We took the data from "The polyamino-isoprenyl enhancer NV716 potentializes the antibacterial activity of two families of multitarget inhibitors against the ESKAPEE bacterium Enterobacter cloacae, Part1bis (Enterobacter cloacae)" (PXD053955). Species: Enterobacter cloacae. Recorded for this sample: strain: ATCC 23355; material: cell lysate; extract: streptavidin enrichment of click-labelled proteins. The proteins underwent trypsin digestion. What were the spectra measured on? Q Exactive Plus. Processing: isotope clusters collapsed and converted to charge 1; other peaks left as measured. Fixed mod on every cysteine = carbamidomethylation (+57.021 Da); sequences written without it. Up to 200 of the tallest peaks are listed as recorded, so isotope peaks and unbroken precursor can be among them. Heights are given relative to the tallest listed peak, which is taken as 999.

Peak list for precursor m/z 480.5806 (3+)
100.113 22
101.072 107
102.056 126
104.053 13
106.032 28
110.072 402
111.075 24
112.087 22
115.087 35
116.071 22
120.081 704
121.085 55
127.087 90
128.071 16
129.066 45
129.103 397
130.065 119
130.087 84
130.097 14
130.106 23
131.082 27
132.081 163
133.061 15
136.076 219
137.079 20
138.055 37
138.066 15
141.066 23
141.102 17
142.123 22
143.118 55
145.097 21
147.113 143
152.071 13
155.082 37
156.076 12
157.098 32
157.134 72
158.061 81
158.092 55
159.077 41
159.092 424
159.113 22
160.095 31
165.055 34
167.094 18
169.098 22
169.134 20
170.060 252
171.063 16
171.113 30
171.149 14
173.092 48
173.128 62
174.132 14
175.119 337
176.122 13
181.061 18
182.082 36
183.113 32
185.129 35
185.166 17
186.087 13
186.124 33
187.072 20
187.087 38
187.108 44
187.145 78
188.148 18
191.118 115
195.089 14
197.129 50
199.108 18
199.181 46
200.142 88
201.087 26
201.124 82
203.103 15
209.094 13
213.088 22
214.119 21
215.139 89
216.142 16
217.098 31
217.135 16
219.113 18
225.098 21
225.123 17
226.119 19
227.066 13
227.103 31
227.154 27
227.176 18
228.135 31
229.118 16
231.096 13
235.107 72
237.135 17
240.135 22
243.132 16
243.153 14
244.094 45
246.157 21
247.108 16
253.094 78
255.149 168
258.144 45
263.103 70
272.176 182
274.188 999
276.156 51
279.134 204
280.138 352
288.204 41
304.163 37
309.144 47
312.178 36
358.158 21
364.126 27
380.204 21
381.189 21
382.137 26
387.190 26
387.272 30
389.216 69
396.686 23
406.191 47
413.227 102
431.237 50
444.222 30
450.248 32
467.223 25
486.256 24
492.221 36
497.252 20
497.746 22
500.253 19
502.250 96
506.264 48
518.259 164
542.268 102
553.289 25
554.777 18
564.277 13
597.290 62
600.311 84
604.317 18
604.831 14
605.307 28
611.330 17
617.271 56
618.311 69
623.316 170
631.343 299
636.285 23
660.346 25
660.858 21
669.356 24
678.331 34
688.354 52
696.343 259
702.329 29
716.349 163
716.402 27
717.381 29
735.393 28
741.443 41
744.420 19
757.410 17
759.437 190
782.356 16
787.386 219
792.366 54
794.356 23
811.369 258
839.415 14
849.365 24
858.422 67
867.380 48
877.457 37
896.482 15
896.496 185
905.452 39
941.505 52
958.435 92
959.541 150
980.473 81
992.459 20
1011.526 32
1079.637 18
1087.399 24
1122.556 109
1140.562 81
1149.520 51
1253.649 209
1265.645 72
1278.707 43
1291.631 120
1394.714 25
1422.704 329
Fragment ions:
- y(1) +R, 175.119
- y(2) +V, 274.188
- y(3) +D, 389.216
- y(4) +E, 518.259
- y(5) +L, 631.343
- y(6) +K, 759.437
- y(7) +H, 896.496
- y(8) +D, 1011.526
- y(8)++, 506.264
- y(9) +E, 1140.562
- y(10) +L, 1253.649
- y(1)-NH3, 158.092
- y(4)-H2O, 500.253
- y(8)-NH3++, 497.746
- y(9)-H2O, 1122.556
- b(6)-NH3, 792.366
- b(6)-NH3++, 396.686
- b(7)-NH3, 905.452
- b(9)-NH3, 1149.520
- a(2), 272.176
- internal EDH-H2O, 364.126
- internal DHK, 381.189
- internal EDH, 382.137
- internal KLED, 486.256
- E immonium, 102.056
- H immonium, 110.072
- R-NH3 immonium, 112.087
- W immonium, 159.092
- H immonium 13C, 111.075
- W immonium 13C, 160.095
- y(1) 13C, 176.122
Shortlist:
  WLEDHKLEDVR: confident
Modified residues: none; Formula: C64H98N18O20; Monoisotopic mass: 1438.7205 Da; Explained intensity: 31%; Bonds covered: 10 of 10; Measured neutral mass: 1438.720 Da